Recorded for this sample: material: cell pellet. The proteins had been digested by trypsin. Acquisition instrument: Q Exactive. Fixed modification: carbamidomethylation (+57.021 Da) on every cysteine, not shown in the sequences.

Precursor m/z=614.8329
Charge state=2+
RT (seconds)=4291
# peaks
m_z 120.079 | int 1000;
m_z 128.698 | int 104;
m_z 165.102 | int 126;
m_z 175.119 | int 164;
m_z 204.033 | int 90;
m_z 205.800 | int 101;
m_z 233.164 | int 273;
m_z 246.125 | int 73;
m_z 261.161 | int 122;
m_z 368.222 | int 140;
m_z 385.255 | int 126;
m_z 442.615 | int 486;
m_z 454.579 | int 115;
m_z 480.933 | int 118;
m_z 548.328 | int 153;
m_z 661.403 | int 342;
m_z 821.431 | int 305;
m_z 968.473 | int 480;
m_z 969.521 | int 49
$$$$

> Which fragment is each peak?
ion	m/z
y1+	175.119
y3+	385.255
y4+	548.328
y5+	661.403
y6+	821.431
b2+	261.161
y3-NH3+	368.222
a2+	233.164
immonium F	120.079

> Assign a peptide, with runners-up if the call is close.
LFFCLYPIR (confidence 0.99)

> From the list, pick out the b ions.
b2.

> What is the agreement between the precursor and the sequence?
The error is +3.1 ppm relative to the theoretical m/z of 614.8310.

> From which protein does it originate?
Uncharacterized protein (HMPREF9195_00406, A0AA87NSL6, Treponema medium), residues 203 to 211.

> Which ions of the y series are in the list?
y1, y3, y4, y5 and y6.